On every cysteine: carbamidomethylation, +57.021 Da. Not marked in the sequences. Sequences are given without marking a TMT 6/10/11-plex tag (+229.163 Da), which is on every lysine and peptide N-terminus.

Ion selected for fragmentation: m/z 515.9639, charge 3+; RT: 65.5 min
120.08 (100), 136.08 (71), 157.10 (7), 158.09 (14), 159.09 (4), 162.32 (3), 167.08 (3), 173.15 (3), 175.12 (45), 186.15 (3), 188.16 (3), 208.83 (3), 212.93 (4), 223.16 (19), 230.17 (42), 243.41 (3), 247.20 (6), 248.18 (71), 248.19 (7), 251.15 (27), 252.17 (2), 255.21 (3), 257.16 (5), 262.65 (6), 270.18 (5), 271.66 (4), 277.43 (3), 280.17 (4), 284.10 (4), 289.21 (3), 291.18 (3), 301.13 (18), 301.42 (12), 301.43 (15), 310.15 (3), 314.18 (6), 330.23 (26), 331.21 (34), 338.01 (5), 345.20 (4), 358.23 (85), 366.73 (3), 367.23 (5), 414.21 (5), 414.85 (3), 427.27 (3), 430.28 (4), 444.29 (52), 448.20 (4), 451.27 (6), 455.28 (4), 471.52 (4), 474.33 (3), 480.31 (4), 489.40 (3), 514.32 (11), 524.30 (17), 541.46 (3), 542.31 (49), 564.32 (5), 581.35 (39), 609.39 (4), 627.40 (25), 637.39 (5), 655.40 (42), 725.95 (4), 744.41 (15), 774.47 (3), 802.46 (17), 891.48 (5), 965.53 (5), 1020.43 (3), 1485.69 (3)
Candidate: QPSLFYHLGVR
ID confidence: near certain
Next best: none in contention
Mods: only the fixed ones
Molecular formula: C70[13C]4H113N18[15N]O17
Error: +2.1 ppm
Matched intensity: 78%
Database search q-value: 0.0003
Measured neutral mass: 1544.870 Da
Order taken from the database: G9-V10
Fragment annotation:
175.12	y_1
331.21	y_3
444.29	y_4
581.35	y_5
291.18	y_5 2+
744.41	y_6
891.48	y_7
358.23	b_1
455.28	b_2
542.31	b_3
655.40	b_4
802.46	b_5
965.53	b_6
158.09	y_1-NH3
257.16	y_2-NH3
314.18	y_3-NH3
427.27	y_4-NH3
564.32	y_5-NH3
524.30	b_3-H2O
637.39	b_4-H2O
330.23	a_1
514.32	a_3
627.40	a_4
774.47	a_5
157.10	internal GV
223.16	internal HL-CO
251.15	internal HL
270.18	internal LGV
301.13	internal YH
414.21	internal YHL
448.20	internal FYH
120.08	immonium F
136.08	immonium Y
230.17	whole tag

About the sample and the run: Derived from Mus musculus. Conditions of this sample: run type: fraction series; material: hippocampus; time: 12 months of age; extract: RIPA-insoluble fraction (8 M urea, 2% SDS); tmt mix: wild type and N40K transgenic; fraction: 29. Proteins were digested with trypsin. MS/MS on Q Exactive HF, fragmentation by HCD.